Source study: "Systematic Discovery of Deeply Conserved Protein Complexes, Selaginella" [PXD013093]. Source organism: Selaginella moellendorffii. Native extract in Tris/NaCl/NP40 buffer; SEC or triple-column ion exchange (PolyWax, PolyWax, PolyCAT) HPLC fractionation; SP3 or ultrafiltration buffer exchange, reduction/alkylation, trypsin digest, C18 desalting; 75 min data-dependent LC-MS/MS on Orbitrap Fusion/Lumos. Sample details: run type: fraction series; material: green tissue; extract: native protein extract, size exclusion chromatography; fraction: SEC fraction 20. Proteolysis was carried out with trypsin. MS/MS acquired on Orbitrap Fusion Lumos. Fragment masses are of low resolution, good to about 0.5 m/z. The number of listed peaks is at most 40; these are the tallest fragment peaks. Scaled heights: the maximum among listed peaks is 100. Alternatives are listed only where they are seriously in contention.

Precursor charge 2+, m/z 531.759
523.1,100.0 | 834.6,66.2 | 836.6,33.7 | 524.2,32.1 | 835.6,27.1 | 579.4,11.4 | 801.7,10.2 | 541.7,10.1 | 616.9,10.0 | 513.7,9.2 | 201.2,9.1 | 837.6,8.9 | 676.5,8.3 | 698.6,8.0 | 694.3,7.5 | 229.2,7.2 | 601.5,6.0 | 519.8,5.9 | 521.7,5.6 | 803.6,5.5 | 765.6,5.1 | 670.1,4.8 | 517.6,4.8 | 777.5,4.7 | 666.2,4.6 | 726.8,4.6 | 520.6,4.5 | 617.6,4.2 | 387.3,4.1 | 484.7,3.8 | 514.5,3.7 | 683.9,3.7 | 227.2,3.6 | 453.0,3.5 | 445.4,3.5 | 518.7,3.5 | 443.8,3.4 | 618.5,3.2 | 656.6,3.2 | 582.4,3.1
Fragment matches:
* 523.1 = parent-H2O++
* 834.6 = y7
* 835.6 = y7 M+1
* 201.2 = a2
* 676.5 = y5
* 229.2 = b2
* 777.5 = y6
* 387.3 = b4
Suggested sequence: DIGTWDDLK - very likely
Modified residues: none
Calculated monoisotopic mass: 1061.5029 Da
Matched intensity: 49%
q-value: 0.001
Source protein: Ubiquinone biosynthesis monooxygenase COQ6, mitochondrial (COQ6, D8R392)
Residues whose order the peaks leave open: D1-I2, W5-K9